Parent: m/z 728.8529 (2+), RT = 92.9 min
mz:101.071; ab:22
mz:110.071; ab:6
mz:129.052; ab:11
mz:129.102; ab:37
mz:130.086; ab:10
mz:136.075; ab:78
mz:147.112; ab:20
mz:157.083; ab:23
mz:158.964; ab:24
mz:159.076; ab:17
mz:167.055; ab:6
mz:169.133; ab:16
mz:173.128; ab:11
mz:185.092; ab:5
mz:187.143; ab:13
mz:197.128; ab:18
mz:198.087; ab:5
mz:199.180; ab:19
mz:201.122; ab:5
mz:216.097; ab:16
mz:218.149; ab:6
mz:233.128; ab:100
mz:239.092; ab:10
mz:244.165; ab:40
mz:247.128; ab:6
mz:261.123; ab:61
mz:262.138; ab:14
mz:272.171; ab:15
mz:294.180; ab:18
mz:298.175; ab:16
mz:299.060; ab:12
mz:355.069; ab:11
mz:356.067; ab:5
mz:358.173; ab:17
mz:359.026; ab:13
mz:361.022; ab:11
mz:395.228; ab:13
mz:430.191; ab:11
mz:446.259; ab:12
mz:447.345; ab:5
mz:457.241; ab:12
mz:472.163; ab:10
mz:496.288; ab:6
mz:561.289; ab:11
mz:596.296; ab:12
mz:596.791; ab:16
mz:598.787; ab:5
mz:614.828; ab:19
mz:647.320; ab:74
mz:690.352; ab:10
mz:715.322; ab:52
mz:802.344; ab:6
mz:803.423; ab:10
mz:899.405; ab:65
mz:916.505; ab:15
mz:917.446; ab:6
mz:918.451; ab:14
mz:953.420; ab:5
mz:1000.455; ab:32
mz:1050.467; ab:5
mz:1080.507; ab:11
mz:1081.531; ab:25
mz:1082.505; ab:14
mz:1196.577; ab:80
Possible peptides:
#1 YPPVTPSPPC[+45.9877]QPK (fairly confident)
Measured neutral mass: 1455.691 Da
Fragment matches: Imm-Q (101.07) | y1-H2O (129.10) | y1-NH3 (130.09) | Imm-Y (136.08) | y1 (147.11) | int PV-CO (169.13) | int VT-CO (173.13) | int PS (185.09) | int PV (197.13) | int VT (201.12) | a2 (233.13) | y2 (244.17) | b2 (261.12) | int PPV (294.18) | int PVT (298.18) | b3 (358.17) | int PPVT (395.23) | b4 (457.24) | int PPC[+45.9877]Q (472.16) | y11^2+ (598.79) | y12^2+ (647.32) | y6 (715.32) | y7 (802.34) | y8 (899.41) | b9-H2O (918.45) | y9 (1000.46) | y10-H2O (1081.53) | y10-NH3 (1082.51) | y11 (1196.58)

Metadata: Digest: trypsin. Mass spectrometer Q Exactive, fragmentation HCD.